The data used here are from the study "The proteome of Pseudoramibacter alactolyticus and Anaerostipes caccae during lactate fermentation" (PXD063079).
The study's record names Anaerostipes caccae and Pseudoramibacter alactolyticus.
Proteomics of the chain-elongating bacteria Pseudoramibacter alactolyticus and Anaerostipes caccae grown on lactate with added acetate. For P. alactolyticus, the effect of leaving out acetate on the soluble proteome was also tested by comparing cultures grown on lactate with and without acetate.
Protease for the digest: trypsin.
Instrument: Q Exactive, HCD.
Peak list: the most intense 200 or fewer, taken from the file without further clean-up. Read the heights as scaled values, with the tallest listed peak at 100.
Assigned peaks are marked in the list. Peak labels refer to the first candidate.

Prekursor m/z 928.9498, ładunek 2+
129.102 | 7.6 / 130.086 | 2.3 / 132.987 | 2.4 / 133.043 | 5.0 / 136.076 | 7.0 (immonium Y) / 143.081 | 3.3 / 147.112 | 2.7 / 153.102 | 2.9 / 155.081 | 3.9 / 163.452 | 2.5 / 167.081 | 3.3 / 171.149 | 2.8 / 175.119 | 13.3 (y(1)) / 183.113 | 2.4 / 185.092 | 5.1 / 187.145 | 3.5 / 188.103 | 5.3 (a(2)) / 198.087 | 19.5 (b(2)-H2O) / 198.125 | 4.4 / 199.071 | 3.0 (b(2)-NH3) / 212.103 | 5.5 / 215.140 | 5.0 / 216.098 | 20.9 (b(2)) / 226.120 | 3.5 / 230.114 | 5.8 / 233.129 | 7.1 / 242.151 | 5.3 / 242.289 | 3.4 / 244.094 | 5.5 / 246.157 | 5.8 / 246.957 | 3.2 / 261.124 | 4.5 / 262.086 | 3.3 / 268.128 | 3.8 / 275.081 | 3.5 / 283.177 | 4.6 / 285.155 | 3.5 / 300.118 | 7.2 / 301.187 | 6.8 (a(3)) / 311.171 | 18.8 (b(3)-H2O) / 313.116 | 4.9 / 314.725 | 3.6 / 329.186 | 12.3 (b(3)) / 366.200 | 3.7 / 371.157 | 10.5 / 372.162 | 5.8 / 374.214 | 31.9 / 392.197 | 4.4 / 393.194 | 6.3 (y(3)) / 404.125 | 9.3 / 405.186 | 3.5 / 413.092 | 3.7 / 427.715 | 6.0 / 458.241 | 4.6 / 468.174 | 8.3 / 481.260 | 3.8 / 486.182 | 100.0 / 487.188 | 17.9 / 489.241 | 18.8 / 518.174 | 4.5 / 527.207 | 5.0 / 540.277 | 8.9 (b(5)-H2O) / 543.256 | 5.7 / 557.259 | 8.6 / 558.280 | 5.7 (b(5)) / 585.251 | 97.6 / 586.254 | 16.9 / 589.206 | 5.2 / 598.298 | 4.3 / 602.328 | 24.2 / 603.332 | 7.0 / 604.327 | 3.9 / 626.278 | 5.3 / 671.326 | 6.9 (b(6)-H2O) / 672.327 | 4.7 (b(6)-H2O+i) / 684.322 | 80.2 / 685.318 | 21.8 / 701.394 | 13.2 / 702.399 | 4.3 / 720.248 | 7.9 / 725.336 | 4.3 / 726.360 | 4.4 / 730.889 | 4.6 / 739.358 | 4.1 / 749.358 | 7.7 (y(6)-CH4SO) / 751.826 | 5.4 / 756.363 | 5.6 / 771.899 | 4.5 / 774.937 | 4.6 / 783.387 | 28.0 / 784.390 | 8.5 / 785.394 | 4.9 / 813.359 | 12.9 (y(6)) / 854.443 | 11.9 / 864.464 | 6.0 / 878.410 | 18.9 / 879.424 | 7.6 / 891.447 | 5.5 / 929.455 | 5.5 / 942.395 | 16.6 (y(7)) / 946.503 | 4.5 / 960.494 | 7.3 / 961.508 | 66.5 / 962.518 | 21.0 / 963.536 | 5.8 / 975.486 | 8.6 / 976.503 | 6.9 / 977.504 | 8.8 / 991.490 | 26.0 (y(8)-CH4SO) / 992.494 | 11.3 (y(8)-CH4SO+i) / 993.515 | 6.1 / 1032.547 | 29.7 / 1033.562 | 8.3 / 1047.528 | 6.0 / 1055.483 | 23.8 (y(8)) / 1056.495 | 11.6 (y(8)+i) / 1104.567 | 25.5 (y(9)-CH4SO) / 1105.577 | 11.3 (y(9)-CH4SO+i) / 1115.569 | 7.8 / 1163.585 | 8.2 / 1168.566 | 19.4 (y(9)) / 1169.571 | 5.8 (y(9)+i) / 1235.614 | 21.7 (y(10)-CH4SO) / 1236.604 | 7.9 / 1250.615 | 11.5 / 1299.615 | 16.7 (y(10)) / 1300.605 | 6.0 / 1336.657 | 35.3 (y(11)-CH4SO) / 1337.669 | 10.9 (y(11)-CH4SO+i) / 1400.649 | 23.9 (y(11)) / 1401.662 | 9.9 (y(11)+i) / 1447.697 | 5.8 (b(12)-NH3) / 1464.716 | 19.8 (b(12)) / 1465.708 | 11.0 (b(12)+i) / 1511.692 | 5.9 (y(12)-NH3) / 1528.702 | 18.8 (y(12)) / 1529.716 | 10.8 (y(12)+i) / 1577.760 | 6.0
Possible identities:
- NTIQTMILEQYEAM(ox)R, very high
Theoretical neutral mass: 1855.8808 Da
Error: +2.3 ppm
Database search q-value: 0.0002
Source protein: Putative septation protein SpoVG (spoVG, B0MG59)
Location: 70-84
Neutral mass: 1855.885 Da
Order not shown by the fragments: N1-T2, Q10-E12, A13-M14